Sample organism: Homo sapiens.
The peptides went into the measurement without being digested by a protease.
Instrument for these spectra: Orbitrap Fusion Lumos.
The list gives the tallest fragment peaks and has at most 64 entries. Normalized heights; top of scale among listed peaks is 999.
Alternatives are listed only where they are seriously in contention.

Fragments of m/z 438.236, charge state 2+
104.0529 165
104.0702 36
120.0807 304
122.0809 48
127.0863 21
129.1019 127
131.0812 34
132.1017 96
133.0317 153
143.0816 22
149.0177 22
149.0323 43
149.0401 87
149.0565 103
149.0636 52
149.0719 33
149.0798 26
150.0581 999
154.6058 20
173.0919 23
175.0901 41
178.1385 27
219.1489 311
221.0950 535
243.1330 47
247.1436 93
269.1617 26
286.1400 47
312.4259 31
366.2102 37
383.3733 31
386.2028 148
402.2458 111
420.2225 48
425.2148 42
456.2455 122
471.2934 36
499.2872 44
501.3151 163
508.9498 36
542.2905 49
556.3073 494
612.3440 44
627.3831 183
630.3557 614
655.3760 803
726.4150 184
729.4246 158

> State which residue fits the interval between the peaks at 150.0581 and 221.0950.
The observed gap, 71.0369, agrees with the residue mass of alanine (A), 71.0371.

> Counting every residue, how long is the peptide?
The peptide has 9 residues.

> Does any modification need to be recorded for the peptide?
Modifications to report: none.

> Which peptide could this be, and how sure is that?
KAADIGVAM
Match confidence: 0.99
Other contenders: nothing close

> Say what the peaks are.
104.0529  Imm-M
143.0816  internal-AA
150.0581  y1+
221.0950  y2+
286.1400  internal-DIG
386.2028  b4+
471.2934  a5+
499.2872  b5+
556.3073  b6+
627.3831  a7+
655.3760  b7+
726.4150  b8+